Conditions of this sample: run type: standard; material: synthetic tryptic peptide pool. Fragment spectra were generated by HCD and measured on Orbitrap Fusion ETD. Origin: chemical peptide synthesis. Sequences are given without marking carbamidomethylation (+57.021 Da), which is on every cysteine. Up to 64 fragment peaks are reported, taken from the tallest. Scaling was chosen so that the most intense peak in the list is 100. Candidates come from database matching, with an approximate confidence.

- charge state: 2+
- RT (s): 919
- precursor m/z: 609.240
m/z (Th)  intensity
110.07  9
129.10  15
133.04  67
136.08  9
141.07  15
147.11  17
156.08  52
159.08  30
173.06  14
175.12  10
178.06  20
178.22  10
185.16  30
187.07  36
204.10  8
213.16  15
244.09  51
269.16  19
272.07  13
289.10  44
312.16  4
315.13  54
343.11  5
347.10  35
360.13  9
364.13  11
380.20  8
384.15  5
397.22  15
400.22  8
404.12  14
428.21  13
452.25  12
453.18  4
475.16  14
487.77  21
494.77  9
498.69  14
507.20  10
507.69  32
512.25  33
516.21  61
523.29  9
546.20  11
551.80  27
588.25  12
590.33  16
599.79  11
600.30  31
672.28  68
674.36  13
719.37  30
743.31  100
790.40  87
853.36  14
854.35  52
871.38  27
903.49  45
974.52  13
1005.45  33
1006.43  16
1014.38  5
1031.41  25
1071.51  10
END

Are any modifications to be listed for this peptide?
No, none to report.

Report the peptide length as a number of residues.
10 amino acid residues.

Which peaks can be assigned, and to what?
m/z 156.08: y1 +H
m/z 269.16: y2 +L
m/z 397.22: y3 +Q
m/z 512.25: y4 +D
m/z 672.28: y5 +C
m/z 743.31: y6 +A
m/z 871.38: y7 +Q
m/z 1031.41: y8 +C
m/z 516.21: y8^2+
m/z 187.07: b2 +GE
m/z 347.10: b3 +C
m/z 475.16: b4 +Q
m/z 546.20: b5 +A
m/z 380.20: y3-NH3
m/z 853.36: y7-H2O
m/z 854.35: y7-NH3
m/z 1014.38: y8-NH3
m/z 507.20: y8-H2O^2+
m/z 507.69: y8-NH3^2+
m/z 159.08: a2
m/z 244.09: internal DQ
m/z 289.10: internal CQ
m/z 360.13: internal CQA
m/z 404.12: internal CDQ
m/z 110.07: imm(H)
m/z 133.04: imm(C(cam))

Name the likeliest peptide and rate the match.
GECQACDQLH (confidence 99%)